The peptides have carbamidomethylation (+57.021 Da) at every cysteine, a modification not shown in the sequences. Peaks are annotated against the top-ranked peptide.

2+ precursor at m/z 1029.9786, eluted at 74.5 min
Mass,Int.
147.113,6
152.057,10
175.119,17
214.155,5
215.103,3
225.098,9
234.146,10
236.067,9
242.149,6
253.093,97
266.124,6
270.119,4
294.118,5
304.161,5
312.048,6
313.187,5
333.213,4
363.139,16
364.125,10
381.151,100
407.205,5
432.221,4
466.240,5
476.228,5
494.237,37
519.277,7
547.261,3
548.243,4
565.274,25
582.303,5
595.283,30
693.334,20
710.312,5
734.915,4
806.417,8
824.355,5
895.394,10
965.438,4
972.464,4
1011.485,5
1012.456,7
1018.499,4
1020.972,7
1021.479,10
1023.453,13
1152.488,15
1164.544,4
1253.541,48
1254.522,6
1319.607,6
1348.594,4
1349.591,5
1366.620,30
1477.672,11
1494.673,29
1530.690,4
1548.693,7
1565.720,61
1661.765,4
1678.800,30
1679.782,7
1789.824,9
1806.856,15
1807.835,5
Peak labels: 175.12 is y1 +R, 304.16 is y2 +E, 432.22 is y3 +Q, 595.28 is y4 +Y, 710.31 is y5 +D, 824.36 is y6 +N, 895.39 is y7 +A, 1023.45 is y8 +Q, 1152.49 is y9 +E, 1253.54 is y10 +T, 1366.62 is y11 +L, 1494.67 is y12 +Q, 1565.72 is y13 +A, 1678.80 is y14 +I, 1806.86 is y15 +Q, 972.46 is y16++ +H, 253.09 is b2 +DH, 381.15 is b3 +Q, 494.24 is b4 +I, 565.27 is b5 +A, 693.33 is b6 +Q, 806.42 is b7 +L, 1349.59 is y11-NH3, 1477.67 is y12-NH3, 1548.69 is y13-NH3, 1661.77 is y14-NH3, 1789.82 is y15-NH3, 363.14 is b3-H2O, 364.13 is b3-NH3, 476.23 is b4-H2O, 547.26 is b5-H2O, 548.24 is b5-NH3, 1018.50 is b9-H2O, 225.10 is a2, 466.24 is a4, 1020.97 is precursor-H2O++, 214.16 is int. QI-CO, 242.15 is int. QI, 266.12 is int. HQ, 313.19 is int. QIA, 1021.48 is precursor-H2O++ iso1
Candidate: DHQIAQLTEQANDYQER
Chance of being right: 0.99
Could also be: none close
Modifications: none
Molecular formula: C85H131N27O33
Calculated monoisotopic mass: 2057.9403 Da
Cleavages seen: 16 of 16
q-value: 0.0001
Protein match: DUF4476 domain-containing protein (CELE_R148.3, Q8ITY8)
Protein positions: 628-644
Organism: Caenorhabditis elegans

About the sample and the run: The study covers Caenorhabditis elegans and Homo sapiens. Digestion was done with trypsin. Spectra from Q Exactive HF, fragmentation method HCD.